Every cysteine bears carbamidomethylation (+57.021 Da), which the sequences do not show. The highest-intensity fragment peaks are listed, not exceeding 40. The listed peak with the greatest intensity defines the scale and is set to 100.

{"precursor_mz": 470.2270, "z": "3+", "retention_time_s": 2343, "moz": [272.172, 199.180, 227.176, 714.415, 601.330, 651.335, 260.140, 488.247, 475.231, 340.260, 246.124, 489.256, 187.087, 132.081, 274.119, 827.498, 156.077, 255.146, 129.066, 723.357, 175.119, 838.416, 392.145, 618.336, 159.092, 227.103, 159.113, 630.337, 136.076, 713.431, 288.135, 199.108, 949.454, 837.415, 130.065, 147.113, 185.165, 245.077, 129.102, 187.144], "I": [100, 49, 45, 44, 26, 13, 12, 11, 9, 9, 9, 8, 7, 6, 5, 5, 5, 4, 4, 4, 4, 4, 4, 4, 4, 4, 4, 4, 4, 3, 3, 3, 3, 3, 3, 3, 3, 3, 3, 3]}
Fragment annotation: 156.08: y1, 159.09: immonium W, 246.12: a2, 255.15: y2, 274.12: b2, 475.23: y8²⁺, 489.26: y4, 723.36: y6, 949.45: y8
Top hit: SWSVPESFPHVH
Match confidence: 85%
PTMs: none
Monoisotopic mass: 1407.6571 Da
Precursor mass error: +1.4 ppm
Explained intensity: 12%
Bond coverage: 6 of 11
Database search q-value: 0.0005
Observed mass: 1407.659 Da
Termini: one end was not made by the enzyme
Order not fixed by the main ion series: S1-W2, S3-V4, P5-E6, S7-F8, P9-H10

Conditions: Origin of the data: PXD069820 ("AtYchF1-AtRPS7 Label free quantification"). The sample comes from Arabidopsis thaliana. The sample: material: whole seedlings; time: 11 days old. The protein sample was treated with trypsin for digestion. Setup: Orbitrap Fusion Lumos, HCD.